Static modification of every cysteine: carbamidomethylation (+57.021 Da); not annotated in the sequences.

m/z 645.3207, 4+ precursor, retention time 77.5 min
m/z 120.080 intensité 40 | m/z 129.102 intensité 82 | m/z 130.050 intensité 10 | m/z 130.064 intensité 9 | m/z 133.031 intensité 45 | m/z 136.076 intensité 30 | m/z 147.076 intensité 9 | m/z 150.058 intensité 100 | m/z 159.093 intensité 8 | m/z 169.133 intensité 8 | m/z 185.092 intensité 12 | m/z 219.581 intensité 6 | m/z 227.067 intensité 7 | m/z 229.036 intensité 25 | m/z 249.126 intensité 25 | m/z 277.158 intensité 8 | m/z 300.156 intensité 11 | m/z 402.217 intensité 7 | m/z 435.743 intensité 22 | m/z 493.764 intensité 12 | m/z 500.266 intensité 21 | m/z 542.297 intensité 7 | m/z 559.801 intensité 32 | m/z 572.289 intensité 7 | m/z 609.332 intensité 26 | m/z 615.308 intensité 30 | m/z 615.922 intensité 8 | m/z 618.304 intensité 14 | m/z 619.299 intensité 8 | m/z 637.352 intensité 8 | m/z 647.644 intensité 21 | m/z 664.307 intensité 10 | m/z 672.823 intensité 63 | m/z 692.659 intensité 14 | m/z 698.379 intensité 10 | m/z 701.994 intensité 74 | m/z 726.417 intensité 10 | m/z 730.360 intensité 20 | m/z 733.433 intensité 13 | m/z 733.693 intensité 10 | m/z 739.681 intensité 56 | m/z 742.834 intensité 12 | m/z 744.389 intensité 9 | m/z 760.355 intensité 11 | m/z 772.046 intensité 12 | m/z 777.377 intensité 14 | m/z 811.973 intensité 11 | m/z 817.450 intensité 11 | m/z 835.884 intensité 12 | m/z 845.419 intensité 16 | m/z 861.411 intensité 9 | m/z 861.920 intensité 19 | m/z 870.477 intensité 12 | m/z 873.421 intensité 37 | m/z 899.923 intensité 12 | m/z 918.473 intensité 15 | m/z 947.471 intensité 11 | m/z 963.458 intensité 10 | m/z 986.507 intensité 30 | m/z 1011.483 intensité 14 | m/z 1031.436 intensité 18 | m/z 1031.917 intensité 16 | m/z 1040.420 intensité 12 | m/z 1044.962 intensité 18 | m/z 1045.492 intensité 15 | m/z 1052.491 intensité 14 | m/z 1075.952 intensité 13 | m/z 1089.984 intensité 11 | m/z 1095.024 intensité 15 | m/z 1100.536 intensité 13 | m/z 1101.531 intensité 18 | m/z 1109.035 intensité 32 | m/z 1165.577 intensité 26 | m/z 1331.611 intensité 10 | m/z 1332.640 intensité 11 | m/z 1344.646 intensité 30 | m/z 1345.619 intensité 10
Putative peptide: KYQLSIHETEDPNDNRYLLVM, probability 0.99
Molecular formula: C113H176N30O37S
Matched intensity: 43%
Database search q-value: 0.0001
Source protein: Sodium/potassium-transporting ATPase subunit alpha-3 (ATP1A3, P13637)
Location: 477-497
Annotated peaks: 150.058 y1 | 701.994 b17^3 | 672.823 b11^2 | 739.681 b18^3 | 1109.035 b18^2 | 1344.646 b11 | 136.076 Imm-Y | 615.308 b10^2 | 1165.577 b19^2 | 249.126 y2 | 435.743 b7^2 | 500.266 b8^2 | 647.644 b16^3 | 777.377 b19^3 | 1052.491 b17^2 | 733.433 b6 | 1100.536 b18-NH3^2 | 835.884 b14^2 | 870.477 b7 | 1332.640 y11-NH3 | 664.307 b11-NH3^2 | 402.217 b3-H2O

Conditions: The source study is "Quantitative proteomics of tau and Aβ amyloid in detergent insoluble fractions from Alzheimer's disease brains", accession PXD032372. Biological source: Homo sapiens. Sample details: material: frontal cortex; clinical group: Alzheimer's disease. The proteins were cleaved with Lys-N. Setup: Orbitrap Eclipse, HCD.